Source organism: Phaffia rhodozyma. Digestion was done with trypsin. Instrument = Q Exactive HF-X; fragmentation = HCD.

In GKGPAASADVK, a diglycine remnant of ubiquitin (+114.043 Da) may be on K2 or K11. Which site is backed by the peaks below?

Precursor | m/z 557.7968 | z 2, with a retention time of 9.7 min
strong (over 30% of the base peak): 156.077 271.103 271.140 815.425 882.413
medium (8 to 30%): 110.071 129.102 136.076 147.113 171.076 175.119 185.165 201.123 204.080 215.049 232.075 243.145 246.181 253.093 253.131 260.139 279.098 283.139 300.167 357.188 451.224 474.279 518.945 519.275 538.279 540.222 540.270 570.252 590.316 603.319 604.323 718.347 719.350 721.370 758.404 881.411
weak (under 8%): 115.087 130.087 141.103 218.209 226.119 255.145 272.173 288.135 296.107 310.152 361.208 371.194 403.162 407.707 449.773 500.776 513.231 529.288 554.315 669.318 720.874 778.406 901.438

The peptide is GK(+114.04)GPAASADVK, with the modification on K2. b2 at 300.167, y8 at 758.404 and y9 at 815.425 can be explained by K2 but not by K11.

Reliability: high, 99%
Annotation: 129.102 y1-18, 130.087 y1-17, 147.113 y1, 226.119 internal GPA, 246.181 y2, 260.139 y5(2+), 272.173 a2, 283.139 b2-17, 300.167 b2, 357.188 b3, 361.208 y3, 371.194 y8-17(2+), 513.231 internal PAASAD, 519.275 y5, 529.288 y10(2+), 590.316 y6, 758.404 y8, 815.425 y9